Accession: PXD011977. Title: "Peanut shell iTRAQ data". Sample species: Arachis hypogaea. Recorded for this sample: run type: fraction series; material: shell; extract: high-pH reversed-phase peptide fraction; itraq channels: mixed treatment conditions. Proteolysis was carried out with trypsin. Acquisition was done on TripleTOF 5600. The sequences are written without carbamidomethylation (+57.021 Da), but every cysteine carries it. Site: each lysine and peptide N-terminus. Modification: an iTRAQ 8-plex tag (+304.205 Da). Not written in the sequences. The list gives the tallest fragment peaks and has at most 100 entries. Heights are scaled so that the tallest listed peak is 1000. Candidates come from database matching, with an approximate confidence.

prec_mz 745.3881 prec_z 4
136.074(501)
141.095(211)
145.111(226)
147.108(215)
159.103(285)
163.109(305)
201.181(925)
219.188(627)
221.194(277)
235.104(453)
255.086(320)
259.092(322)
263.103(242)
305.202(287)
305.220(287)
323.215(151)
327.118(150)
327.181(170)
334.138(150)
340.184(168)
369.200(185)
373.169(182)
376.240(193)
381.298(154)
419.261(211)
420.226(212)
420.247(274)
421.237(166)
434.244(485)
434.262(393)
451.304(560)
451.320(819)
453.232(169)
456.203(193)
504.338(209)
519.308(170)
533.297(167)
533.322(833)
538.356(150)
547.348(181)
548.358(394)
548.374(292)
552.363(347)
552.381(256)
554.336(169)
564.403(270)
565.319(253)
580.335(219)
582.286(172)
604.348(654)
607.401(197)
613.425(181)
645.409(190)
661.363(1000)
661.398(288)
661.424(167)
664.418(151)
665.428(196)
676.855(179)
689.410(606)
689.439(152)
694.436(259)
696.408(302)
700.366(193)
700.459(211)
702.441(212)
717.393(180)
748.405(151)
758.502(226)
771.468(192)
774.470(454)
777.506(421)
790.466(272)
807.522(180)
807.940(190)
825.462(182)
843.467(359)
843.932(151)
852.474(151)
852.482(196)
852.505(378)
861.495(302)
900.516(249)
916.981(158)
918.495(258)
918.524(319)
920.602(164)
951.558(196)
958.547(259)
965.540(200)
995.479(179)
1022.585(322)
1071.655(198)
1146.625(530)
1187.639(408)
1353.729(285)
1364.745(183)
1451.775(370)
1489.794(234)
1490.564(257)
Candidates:
#1 EVAGLSGLDFAYVDNTAVYHTK	0.99
Modifications: only the fixed ones; Theoretical neutral mass: 2977.5647 Da; Error: -13.9 ppm; Share of listed intensity explained: 26%; Backbone bonds with an ion: 14 of 21; Protein match: Vacuolar membrane protease (Ahy_B09g099045, A0A444XSU3); Stretches of unproven order: A3-L5, L8-D9, F10-A11, D14-T16, Y19-H20
Ions assigned:
533.322: b2
451.320: y1
1146.625: b9
136.074: imm Y
774.470: b5
434.262: b1
1451.775: y10
552.363: y2
1022.585: y6
918.524: b7
861.495: b6
900.516: b7-H2O
1489.794: precursor++
951.558: y5
852.482: y4
807.940: y11++
1364.745: b11
373.169: internal SGLD
717.393: y10-H2O++
676.855: y9++
916.981: y13++
334.138: internal DFA